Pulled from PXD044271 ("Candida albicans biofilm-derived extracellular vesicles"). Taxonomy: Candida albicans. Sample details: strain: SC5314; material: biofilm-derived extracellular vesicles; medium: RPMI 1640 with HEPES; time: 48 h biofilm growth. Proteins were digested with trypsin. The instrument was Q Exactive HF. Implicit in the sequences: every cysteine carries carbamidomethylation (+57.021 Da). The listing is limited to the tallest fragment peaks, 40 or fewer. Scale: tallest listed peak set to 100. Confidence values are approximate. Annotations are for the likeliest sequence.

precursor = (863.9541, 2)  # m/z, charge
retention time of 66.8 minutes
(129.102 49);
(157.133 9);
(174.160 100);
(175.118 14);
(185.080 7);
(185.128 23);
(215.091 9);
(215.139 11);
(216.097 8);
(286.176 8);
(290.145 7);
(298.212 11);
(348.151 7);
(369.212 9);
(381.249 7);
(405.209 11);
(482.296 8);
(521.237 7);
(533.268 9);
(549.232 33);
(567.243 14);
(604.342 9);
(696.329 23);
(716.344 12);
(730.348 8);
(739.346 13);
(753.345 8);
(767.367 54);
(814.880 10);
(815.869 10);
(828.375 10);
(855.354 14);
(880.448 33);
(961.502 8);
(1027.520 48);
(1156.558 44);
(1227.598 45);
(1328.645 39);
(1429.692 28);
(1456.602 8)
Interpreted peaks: 175.118 is y1 +R | 405.209 is y3 +TE | 533.268 is y4 +Q | 696.329 is y5 +Y | 767.367 is y6 +A | 880.448 is y7 +L | 1027.520 is y8 +F | 1156.558 is y9 +E | 1227.598 is y10 +A | 1328.645 is y11 +T | 1429.692 is y12 +T | 185.128 is b2 +LA | 298.212 is b3 +L | 381.249 is b4-H2O | 482.296 is b5-H2O | 157.133 is a2 | 215.139 is int LT | 286.176 is int ALT
What it could be:
- LALTTAEFLAYQTER: 99%
Chemical formula: C78H123N19O25
Matched intensity: 54%
Bonds covered: 12 of 14
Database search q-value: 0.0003
Source protein: V-type proton ATPase subunit B (VMA2, Q59PT0)
Protein positions: 258-272
Organism: Candida albicans
Precursor neutral mass: 1725.894 Da
Order not shown by the fragments: L1-A2, T13-E14